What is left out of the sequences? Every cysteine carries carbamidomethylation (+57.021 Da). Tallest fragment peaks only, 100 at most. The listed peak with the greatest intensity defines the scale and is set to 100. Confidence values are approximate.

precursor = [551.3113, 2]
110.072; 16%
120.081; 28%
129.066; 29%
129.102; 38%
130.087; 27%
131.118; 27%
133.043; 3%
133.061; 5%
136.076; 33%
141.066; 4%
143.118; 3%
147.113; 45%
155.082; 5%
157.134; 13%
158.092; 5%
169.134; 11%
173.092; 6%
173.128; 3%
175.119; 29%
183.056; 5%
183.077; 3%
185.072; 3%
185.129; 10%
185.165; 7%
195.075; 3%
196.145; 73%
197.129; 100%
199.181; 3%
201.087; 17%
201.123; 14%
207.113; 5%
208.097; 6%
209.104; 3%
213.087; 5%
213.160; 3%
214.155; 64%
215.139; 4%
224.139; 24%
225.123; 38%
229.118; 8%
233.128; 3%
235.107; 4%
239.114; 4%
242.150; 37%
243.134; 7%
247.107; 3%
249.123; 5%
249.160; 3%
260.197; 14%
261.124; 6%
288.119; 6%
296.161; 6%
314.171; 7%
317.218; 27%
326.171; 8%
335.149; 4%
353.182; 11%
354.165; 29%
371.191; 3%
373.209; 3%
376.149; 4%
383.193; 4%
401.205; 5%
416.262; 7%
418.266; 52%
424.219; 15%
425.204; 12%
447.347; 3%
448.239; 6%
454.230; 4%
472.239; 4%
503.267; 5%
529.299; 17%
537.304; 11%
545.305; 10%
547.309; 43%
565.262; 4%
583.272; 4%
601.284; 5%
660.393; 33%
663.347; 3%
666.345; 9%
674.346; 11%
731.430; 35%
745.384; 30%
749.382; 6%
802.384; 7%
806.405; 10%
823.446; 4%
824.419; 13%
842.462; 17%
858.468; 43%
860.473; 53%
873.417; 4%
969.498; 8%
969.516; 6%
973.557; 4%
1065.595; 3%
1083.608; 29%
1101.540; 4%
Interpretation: QIEAIETGLK
Probability correct: 0.99
PTMs: none; Matched intensity: 52%; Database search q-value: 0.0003; Order not fixed by the main ion series: none
Annotation:
147.113 y1
260.197 y2
317.218 y3
418.266 y4
547.309 y5
660.393 y6
731.430 y7
860.473 y8
973.557 y9
242.150 b2
371.191 b3
129.102 y1-H2O
130.087 y1-NH3
529.299 y5-H2O
842.462 y8-H2O
224.139 b2-H2O
225.123 b2-NH3
353.182 b3-H2O
354.165 b3-NH3
424.219 b4-H2O
425.204 b4-NH3
537.304 b5-H2O
666.345 b6-H2O
824.419 b8-H2O
214.155 a2
157.134 internal-AI-CO
173.092 internal-EA-CO
183.077 internal-EA-H2O
185.129 internal-AI
201.087 internal-EA
215.139 internal-IE-CO
243.134 internal-IE
288.119 internal-ETG
296.161 internal-IEA-H2O
314.171 internal-IEA
401.205 internal-IETG

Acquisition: Organisms in this study: Spodoptera frugiperda and Trichoplusia ni. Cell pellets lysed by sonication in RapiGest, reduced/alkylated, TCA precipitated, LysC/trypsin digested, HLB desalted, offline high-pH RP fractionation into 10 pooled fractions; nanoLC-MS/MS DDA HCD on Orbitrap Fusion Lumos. The sample: strain: Sf21; material: cells; extract: tryptic peptides, high pH reversed-phase prefractionated; method: MaxQuant Andromeda peak list, HCD FTMS. The digest was prepared with trypsin. Charge deconvolution was applied to those fragments whose charge was readable.